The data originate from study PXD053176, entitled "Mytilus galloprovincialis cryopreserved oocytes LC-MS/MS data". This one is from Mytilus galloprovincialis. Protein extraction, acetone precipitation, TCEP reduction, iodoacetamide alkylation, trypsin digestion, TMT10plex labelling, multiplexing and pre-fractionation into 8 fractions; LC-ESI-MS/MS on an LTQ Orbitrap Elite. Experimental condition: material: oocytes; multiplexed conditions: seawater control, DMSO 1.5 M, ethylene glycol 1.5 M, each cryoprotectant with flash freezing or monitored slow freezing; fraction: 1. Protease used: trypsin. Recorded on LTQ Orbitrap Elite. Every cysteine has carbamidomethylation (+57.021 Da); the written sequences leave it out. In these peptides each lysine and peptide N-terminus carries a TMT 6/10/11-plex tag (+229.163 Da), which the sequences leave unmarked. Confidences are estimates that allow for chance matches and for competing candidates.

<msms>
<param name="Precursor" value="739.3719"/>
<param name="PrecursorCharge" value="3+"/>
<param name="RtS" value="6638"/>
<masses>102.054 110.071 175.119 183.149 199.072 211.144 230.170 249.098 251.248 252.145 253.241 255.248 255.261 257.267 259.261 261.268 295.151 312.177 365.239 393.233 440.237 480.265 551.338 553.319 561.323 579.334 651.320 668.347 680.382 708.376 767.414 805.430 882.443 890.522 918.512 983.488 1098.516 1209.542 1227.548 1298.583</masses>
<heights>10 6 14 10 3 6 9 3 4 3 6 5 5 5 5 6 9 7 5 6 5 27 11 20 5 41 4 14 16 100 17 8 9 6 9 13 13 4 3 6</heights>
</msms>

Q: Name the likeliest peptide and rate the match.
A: YSVEPLAEN[Deamidated]TDVDIQHR [secure]

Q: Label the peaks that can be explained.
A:
y1	175.119
y2	312.177
y3	440.237
y4	553.319
y5	668.347
y6	767.414
y7	882.443
y8	983.488
y9	1098.516
y10	1227.548
b1	393.233
b2	480.265
b3	579.334
b4	708.376
b5	805.430
b6	918.512
y2-NH3	295.151
y5-NH3	651.320
y10-H2O	1209.542
b3-H2O	561.323
a1	365.239
a3	551.338
a4	680.382
a6	890.522
PL-CO internal	183.149
PL internal	211.144
imm. E	102.054
imm. H	110.071
cleaved tag	230.170

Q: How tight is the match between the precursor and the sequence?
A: Calculated m/z: 739.3726; error: -1.0 ppm.